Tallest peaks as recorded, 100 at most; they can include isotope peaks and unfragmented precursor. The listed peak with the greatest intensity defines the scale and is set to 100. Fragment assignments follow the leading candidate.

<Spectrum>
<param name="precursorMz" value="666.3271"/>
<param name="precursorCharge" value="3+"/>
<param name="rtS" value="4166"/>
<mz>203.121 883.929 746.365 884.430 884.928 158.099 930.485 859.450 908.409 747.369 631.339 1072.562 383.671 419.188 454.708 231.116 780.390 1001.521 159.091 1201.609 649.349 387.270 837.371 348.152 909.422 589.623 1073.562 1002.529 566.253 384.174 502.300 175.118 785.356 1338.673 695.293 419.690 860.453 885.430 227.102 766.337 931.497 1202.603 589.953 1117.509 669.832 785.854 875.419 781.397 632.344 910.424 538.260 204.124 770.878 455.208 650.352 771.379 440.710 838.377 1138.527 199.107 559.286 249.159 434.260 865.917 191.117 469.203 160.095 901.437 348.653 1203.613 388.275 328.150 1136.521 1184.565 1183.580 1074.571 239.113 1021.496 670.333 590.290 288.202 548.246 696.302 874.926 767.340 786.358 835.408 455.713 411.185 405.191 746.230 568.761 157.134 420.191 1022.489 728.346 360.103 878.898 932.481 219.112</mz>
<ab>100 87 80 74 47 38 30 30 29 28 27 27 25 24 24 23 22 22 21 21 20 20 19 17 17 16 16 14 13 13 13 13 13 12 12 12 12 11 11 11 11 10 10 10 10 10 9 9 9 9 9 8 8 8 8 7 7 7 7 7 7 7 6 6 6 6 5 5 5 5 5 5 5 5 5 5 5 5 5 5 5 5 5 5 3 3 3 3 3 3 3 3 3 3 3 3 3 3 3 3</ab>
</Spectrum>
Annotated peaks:
  175.118 y1
  199.107 int(PE-28)
  203.121 a2
  204.124 a2+i
  227.102 int(PE)
  231.116 b2
  239.113 int(TH)
  288.202 y2
  328.150 int(PET)
  360.103 int(DED)
  387.270 y3
  388.275 y3+i
  469.203 int(ETTH)
  502.300 y4
  566.253 int(PETTH)
  589.623 y16^3
  589.953 y16^3+i
  590.290 y16^3+2i
  631.339 y5
  632.344 y5+i
  669.832 y12^2
  670.333 y12^2+i
  695.293 int(PETTHE)
  696.302 int(PETTHE)+i
  728.346 y6-18
  746.365 y6
  747.369 y6+i
  770.878 y14^2
  771.379 y14^2+i
  835.408 y15^2
  859.450 y7
  860.453 y7+i
  874.926 y16-18^2
  875.419 y16-17^2
  883.929 y16^2
  884.430 y16^2+i
  884.928 y16^2+2i
  885.430 y16^2+3i
  930.485 y8
  1001.521 y9
  1002.529 y9+i
  1072.562 y10
  1073.562 y10+i
  1074.571 y10+2i
  1138.527 b11
  1183.580 y11-18
  1184.565 y11-17
  1201.609 y11
  1202.603 y11+i
  1203.613 y11+2i
  1338.673 y12
Leading candidate: MVPETTHEAAAIDEDVLR
Est. probability: 99%
Formula: C84H137N23O31S
Theoretical neutral mass: 1995.9572 Da
Intensity explained: 65%
Cleavages seen: 15 of 17
From protein: RING-type E3 ubiquitin-protein ligase PPIL2 (PPIL2, Q13356)
Taxon: Homo sapiens
Measured neutral mass: 1995.959 Da

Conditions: The biological material was derived from Homo sapiens. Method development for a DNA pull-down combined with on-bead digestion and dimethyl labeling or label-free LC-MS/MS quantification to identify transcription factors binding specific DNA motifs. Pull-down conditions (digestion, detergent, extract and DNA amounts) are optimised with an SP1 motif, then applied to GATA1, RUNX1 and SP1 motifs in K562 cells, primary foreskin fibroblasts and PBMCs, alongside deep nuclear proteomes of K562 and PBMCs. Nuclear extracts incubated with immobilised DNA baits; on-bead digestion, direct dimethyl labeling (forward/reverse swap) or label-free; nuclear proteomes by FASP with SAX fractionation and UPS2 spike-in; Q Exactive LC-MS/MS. Sample conditions: strain: K562; treatment: none (nuclear proteome); extract: nuclear extract, FASP digest; method: label-free, SAX fractionation; fraction: SAX pH 3. Fragmentation technique: HCD.